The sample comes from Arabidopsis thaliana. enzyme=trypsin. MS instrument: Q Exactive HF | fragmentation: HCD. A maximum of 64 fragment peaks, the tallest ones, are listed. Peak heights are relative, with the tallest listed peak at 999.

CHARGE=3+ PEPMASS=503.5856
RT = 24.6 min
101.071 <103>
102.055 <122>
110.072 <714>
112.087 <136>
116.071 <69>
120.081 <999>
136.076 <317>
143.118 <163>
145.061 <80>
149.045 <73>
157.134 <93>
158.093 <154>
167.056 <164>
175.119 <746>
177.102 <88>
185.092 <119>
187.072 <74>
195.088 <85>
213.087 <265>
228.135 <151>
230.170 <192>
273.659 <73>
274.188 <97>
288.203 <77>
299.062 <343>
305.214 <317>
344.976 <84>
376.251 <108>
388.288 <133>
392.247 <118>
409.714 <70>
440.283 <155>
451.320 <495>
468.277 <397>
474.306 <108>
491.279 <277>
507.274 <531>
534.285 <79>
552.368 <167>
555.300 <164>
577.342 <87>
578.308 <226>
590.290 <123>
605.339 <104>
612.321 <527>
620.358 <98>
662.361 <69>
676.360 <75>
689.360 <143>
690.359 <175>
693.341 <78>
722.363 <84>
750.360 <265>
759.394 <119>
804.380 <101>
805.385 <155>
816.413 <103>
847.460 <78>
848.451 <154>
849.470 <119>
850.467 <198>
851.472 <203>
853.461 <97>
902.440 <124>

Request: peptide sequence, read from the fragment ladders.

In neutral form, the 3+ precursor at m/z 503.5856 has a mass of 1507.735 Da.

y ladder from the C-terminus, baseline water + proton = 19.018:
y1 175.119: +156.101 = R
y2 274.188: +99.069 = V
y(n) 555.300: +281.112 = an unassigned stretch
y(n) 612.321: +57.021 = G
y(n) 759.394: +147.073 = F
y(n) 816.413: +57.019 = G
Between the last y ion and the whole peptide (MH+): 692.33 = an unassigned stretch

b series, N-terminal end first, starting from the mass of a proton (1.007):
b1 392.247: +391.240 = S with the terminal +304.21
b2 507.274: +115.027 = D
b3 578.308: +71.034 = A
b4 693.341: +115.033 = maybe D
b5 750.360: +57.019 = G

Putting the steps together: [+304.2071]-SDA[gap 115.033]GFG[gap 281.112]VR. This is not a full sequence.

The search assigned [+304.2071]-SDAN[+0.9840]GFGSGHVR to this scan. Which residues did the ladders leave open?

N[+0.9840] weighs 115.027, for the gap of 115.033.
SGH weighs 281.112, for the gap of 281.112.
Total: 1507.734 Da calculated, 1507.735 Da from the precursor.

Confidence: almost certain
Labelled peaks: {"y1": 175.119, "y2": 274.188, "y5": 555.300, "y6": 612.321, "y7": 759.394, "y8": 816.413, "b1": 392.247, "b2": 507.274, "b3": 578.308, "b4": 693.341, "b5": 750.360, "y1-NH3": 158.093, "a5": 722.363, "GS internal": 145.061, "DA internal": 187.072, "GH internal": 195.088, "imm H": 110.072, "imm R-NH3": 112.087, "imm F": 120.081, "whole tag": 305.214}